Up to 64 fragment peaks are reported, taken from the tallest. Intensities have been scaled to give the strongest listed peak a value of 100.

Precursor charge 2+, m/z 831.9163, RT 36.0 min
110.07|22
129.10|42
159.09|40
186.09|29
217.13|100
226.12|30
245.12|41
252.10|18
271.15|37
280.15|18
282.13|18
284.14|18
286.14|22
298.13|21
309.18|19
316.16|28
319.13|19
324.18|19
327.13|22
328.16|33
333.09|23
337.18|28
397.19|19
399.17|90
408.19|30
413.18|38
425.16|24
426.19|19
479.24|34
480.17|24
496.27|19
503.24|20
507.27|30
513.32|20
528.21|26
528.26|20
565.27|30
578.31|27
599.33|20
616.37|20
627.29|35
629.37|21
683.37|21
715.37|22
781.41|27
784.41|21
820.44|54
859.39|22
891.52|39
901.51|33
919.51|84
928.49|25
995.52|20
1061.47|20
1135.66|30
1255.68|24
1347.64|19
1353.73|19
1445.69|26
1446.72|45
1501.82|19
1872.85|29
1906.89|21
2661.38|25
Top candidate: DPWEPFYVAGGKVPT - 90%
Chemical formula: C80H111N17O22 | Calculated mass: 1661.8090 Da | Precursor mass error: +5.5 ppm | Matched intensity: 30% | Protein match: Beta-1,4-glucuronyltransferase 1 (B4GAT1, O43505) | Neutral mass: 1661.818 Da
Interpreted peaks: 217.13 (y2 +PT), 629.37 (y7), 891.52 (y9 +YV), 1135.66 (y11 +PF), 399.17 (b3 +DPW), 528.21 (b4 +E), 1347.64 (b12), 1446.72 (b13 +V), 715.37 (b13-NH3²⁺), 186.09 (internal AGG), 408.19 (internal PFY), 413.18 (internal PWE), 578.31 (internal PFYVA), 159.09 (imm. W)

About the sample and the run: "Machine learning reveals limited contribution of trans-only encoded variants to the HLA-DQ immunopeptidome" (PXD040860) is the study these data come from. Sample origin: Homo sapiens. Recorded for this sample: run type: fraction series; strain: IHW09043; material: HLA-homozygous B lymphoblastoid cells; medium: RPMI with 15% fetal bovine serum and sodium pyruvate; extract: HLA-DQ-bound peptides (SPVL3 antibody affinity eluate); fraction: RP-HPLC fraction 24. The analysis was done without digesting the sample with a protease. The peptides were measured on TripleTOF 5600.